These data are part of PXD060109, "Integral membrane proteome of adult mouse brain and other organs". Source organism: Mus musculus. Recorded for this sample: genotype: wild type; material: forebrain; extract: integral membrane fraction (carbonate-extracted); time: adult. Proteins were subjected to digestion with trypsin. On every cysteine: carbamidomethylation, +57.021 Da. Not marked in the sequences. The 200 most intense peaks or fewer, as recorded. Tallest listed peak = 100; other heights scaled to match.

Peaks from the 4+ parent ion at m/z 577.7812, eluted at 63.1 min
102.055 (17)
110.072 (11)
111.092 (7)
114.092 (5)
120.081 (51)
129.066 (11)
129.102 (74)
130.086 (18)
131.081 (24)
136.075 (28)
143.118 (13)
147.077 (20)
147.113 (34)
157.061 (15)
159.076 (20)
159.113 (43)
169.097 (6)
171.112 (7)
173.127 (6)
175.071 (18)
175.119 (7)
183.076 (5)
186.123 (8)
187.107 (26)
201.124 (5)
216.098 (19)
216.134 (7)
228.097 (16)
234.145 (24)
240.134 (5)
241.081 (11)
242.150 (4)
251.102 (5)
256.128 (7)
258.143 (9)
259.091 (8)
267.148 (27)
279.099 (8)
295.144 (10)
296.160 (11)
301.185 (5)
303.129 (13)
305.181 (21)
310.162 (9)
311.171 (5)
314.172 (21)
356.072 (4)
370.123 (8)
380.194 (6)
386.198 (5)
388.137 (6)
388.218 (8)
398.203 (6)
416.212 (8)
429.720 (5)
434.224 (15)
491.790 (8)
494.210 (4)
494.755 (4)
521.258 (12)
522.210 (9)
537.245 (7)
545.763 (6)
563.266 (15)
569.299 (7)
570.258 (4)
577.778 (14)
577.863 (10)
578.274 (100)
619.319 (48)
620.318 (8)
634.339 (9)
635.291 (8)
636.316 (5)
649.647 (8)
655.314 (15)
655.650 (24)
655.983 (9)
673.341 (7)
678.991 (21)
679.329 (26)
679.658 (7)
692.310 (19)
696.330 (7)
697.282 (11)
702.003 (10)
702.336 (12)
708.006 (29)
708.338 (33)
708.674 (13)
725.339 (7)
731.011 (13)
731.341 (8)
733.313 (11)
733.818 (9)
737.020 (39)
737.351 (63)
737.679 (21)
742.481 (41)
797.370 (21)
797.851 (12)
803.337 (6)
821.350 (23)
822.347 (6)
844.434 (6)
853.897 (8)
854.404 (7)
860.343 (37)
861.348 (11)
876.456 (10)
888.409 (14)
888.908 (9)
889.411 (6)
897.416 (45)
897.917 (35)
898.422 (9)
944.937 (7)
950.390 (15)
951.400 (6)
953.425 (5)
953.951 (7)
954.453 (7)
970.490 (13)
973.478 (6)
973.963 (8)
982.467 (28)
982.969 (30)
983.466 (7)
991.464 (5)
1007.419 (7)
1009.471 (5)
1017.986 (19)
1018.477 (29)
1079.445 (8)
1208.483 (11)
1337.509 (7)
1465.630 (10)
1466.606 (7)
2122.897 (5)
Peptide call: VSSAGLSLKKEEEEEEEEASK
Confidence: 99%
Precursor error: -0.4 ppm
Backbone bonds with an ion: 20 of 20
From protein: Alpha-internexin (Ina, P46660)
Position in protein: 439-459
Neutral mass: 2307.096 Da
Order not fixed by the main ion series: none
Assigned peaks: immonium E = 102.06, y1-H2O = 129.10, y1-NH3 = 130.09, y1 = 147.11, a2 = 159.11, b2-H2O = 169.10, b2 = 187.11, int(SAG) = 216.10, y2-H2O = 216.13, y2 = 234.15, int(GLS-H2O) = 240.13, int(AGL) = 242.15, b3-H2O = 256.13, int(GLS) = 258.14, int(SSAG) = 303.13, y3 = 305.18, int(EEE-H2O) = 370.12, int(EEE) = 388.14, y4-H2O = 416.21, y4 = 434.22, y5 = 563.27, precursor^4+ = 577.78, y16^3+ = 636.32, y17^3+ = 655.31, y17^3+ isotope = 655.65, y17^3+ 2nd isotope = 655.98, y18^3+ = 678.99, y18^3+ isotope = 679.33, y18^3+ 2nd isotope = 679.66, y6 = 692.31, y19^3+ = 708.01, y19^3+ isotope = 708.34, y19^3+ 2nd isotope = 708.67, y12^2+ = 733.31, y12^2+ isotope = 733.82, y20^3+ = 737.02, y20^3+ isotope = 737.35, y20^3+ 2nd isotope = 737.68, y13^2+ = 797.37, y7-H2O = 803.34, y7 = 821.35, y7 isotope = 822.35, y14^2+ = 853.90, y14^2+ isotope = 854.40, y15-H2O^2+ = 888.41, y15-H2O^2+ isotope = 888.91, y15-H2O^2+ 2nd isotope = 889.41, y15^2+ = 897.42, y15^2+ isotope = 897.92, y15^2+ 2nd isotope = 898.42, y8 = 950.39, y8 isotope = 951.40, y16^2+ = 953.95, y16^2+ isotope = 954.45, y17-H2O^2+ = 973.48, y17-NH3^2+ = 973.96, y17^2+ = 982.47, y17^2+ isotope = 982.97, y17^2+ 2nd isotope = 983.47, y18-NH3^2+ = 1009.47, y18^2+ = 1017.99, y9 = 1079.45, y10 = 1208.48, y11 = 1337.51, y12 = 1465.63